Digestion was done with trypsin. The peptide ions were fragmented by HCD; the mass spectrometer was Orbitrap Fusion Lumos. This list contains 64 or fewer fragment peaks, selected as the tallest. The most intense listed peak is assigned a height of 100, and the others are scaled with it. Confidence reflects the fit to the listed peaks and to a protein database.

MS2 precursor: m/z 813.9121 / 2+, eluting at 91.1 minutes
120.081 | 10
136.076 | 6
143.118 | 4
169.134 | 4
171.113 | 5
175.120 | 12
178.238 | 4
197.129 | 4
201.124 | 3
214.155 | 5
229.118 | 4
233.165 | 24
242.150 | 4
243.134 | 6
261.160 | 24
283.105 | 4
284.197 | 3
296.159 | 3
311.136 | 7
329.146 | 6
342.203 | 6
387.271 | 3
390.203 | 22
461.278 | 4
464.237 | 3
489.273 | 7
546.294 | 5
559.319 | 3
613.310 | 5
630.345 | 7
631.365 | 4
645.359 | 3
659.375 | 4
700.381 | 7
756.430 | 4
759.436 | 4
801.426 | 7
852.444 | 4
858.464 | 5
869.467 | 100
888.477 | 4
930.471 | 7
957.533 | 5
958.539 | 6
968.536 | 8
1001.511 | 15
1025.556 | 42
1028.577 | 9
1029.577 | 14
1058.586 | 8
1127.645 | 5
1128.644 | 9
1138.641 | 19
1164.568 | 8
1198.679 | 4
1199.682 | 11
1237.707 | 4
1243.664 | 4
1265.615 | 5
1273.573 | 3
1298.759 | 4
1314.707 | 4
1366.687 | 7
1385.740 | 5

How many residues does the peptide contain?
The peptide is 13 residues long.

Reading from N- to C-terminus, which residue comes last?
Arginine (R)

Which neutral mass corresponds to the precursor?
Take the m/z, subtract 1.00728, multiply what remains by 2, and you get 1625.810 Da.

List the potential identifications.
IFTTYAETPEWLR
Match probability: 99%

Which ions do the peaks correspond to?
b2 (261.160), a2 (233.165), y8 (1001.511), y1 (175.120), imm F (120.081), y9 (1164.568), y6 (801.426), y5 (700.381), y7 (930.471), y11 (1366.687), imm Y (136.076), y10 (1265.615)
Probably mixed in: FLEVIGVPAAPQMVR (2+, m/z 813.96): b3 (390.203), b4 (489.273), y5 (630.345), b6 (659.375), y8 (869.467), y9 (968.536), y10 (1025.556), y11 (1138.641), y12 (1237.707)